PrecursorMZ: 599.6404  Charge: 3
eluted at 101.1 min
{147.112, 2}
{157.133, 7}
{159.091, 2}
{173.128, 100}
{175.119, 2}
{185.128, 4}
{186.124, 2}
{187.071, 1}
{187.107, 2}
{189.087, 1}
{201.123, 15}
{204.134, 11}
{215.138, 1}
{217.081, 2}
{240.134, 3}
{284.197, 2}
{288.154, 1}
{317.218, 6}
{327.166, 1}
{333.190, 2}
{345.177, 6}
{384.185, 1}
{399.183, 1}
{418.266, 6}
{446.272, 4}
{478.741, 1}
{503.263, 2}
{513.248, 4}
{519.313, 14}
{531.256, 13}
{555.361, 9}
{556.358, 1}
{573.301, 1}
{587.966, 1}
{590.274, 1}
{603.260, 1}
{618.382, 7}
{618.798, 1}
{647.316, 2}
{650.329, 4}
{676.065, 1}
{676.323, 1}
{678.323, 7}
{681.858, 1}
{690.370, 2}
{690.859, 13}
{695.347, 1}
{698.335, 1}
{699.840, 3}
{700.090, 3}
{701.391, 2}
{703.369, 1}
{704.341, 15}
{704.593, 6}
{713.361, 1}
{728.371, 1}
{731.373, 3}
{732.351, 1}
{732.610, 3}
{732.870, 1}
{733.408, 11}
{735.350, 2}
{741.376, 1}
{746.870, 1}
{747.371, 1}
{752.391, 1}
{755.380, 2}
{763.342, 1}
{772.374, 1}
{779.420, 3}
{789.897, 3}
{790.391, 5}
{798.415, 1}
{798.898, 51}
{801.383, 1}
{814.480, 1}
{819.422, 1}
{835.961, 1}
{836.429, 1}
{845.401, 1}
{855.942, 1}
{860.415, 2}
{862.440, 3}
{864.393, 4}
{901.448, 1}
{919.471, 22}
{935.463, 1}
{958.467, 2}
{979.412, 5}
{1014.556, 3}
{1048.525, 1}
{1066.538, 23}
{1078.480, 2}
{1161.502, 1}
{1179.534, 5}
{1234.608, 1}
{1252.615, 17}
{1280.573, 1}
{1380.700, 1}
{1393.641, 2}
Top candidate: SISEKWFGEDVTTIGK
Certainty: very strong
Elemental formula: C81H125N19O27; Monoisotopic mass: 1795.8992 Da; Explained intensity: 71%; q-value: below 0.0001; Measured neutral mass: 1795.899 Da; Order not shown by the fragments: S1-I2
Marked peaks:
y1: 147.112
imm. W: 159.091
a2: 173.128
y2-H2O: 186.124
internal GE: 187.071
y2-NH3: 187.107
internal SE-CO: 189.087
b2: 201.123
y2: 204.134
internal TI: 215.138
internal SE: 217.081
b3: 288.154
y3: 317.218
internal SEK-H2O: 327.166
internal SEK: 345.177
b4-H2O: 399.183
y4: 418.266
y5: 519.313
internal SEKW: 531.256
b10++: 590.274
y6: 618.382
y12-H2O++: 681.858
y12++: 690.859
b6-H2O: 713.361
b6: 731.373
y7: 733.408
y13-NH3++: 746.870
y13-NH3++ iso1: 747.371
y13++: 755.380
y14-H2O++: 789.897
y14-NH3++: 790.391
y14++: 798.898
y8: 862.440
y9: 919.471
b8: 935.463
y10-H2O: 1048.525
y10: 1066.538
b10: 1179.534
y11-H2O: 1234.608
y11: 1252.615
y12: 1380.700

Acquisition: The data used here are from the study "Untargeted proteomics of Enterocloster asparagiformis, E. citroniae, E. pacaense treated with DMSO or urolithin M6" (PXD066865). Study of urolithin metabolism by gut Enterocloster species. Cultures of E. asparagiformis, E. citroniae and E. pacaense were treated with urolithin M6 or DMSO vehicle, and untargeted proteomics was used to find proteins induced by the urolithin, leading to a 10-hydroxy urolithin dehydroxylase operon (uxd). Protease used: trypsin. Tandem mass spectra were obtained on Orbitrap Fusion.